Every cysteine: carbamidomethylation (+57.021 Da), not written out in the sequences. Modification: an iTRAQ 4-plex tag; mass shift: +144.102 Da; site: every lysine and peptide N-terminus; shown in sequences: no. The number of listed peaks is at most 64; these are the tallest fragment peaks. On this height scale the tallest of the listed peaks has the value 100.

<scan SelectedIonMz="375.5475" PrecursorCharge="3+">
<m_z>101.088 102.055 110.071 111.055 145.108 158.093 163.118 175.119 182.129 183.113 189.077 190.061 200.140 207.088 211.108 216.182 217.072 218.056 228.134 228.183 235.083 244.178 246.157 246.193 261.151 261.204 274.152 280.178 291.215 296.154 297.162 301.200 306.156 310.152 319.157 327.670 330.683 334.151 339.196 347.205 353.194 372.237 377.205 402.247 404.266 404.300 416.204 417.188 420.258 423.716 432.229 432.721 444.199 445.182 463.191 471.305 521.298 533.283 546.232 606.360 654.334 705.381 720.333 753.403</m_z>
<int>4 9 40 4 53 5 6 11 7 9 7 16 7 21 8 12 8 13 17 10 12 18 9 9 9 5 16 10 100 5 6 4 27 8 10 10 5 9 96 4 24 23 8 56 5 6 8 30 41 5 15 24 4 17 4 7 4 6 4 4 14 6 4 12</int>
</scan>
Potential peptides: {"VQVN[Ammonia-loss]HEK": "55%"}
Annotation: y1 291.215, y2 420.258, y4 654.334, y4^2 327.670, y5 753.403, y5^2 377.205, b1 244.178, b2 372.237, b3 471.305, b5 705.381, b5^2 353.194, y2-18 402.247, y4-17^2 319.157, y6-18^2 432.229, y6-17^2 432.721, a1 216.182, internal-QV-28 200.140, internal-N[Ammonia-loss]H-28 207.088, internal-QV 228.134, internal-N[Ammonia-loss]H 235.083, internal-VN[Ammonia-loss]H 334.151, internal-VN[Ammonia-loss]HE 463.191, Imm-E 102.055, Imm-H 110.071, intact tag 145.108

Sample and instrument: The biological source of the sample is Mus musculus. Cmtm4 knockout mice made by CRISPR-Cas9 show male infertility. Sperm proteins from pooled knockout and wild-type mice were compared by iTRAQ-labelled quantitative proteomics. Recorded for this sample: material: sperm; itraq mix: Cmtm4 knockout and wild type. Digestion: trypsin. The instrument was Q Exactive.